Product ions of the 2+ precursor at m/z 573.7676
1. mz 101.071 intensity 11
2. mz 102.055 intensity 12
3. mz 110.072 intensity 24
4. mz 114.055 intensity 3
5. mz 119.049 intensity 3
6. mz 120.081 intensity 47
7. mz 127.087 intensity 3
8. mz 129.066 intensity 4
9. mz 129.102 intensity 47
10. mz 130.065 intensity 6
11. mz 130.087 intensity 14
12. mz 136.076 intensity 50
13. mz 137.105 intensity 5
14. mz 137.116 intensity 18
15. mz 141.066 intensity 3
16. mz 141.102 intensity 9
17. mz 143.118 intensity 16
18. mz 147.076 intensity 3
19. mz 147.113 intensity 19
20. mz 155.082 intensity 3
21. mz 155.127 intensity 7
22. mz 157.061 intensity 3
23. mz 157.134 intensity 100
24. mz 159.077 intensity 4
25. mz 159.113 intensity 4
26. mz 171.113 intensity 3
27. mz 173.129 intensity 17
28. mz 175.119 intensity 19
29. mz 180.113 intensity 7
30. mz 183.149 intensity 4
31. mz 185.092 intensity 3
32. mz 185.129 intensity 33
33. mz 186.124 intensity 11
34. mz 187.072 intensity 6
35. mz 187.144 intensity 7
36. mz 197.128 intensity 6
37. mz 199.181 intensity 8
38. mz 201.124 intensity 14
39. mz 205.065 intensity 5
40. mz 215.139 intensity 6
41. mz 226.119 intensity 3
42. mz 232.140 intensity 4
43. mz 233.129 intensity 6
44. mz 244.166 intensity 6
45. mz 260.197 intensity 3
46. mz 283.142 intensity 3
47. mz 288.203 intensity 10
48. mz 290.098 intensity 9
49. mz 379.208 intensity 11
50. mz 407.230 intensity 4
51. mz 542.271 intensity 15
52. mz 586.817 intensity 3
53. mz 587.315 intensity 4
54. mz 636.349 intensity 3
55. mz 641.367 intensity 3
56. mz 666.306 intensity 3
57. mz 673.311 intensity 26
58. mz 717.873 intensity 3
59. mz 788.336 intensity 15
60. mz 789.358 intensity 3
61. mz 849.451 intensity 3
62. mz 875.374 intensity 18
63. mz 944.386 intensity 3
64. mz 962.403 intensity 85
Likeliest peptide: AISSDMYFGR
Confidence in the match: very high
PTMs: none; Formula: C50H75N13O16S; Share of listed intensity explained: 58%; From protein: ADP-ribosylation factor GTPase-activating protein 3 (ARFGAP3, Q9NP61); Order taken from the database: A1-I2
Annotated peaks: y_1 175.12; y_2 232.14; y_3 379.21; y_4 542.27; y_5 673.31; y_6 788.34; y_7 875.37; y_8 962.40; b_2 185.13; y_8-H2O 944.39; a_2 157.13; a_3 244.17; internal IS-CO 173.13; internal IS 201.12; internal SSD 290.10; imm(F) 120.08; imm(Y) 136.08

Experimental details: Source species: Homo sapiens. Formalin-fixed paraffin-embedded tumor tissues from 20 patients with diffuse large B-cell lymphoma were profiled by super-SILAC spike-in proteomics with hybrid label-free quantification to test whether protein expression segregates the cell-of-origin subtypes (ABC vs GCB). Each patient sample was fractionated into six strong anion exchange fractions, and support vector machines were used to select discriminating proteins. Sample conditions: material: formalin-fixed paraffin-embedded tumor tissue; clinical group: diffuse large B-cell lymphoma; mixed: patient tumor and super-SILAC cell line standard; extract: tryptic peptides, strong anion exchange fractionation. Cleavage enzyme: trypsin. Fragmentation type: HCD.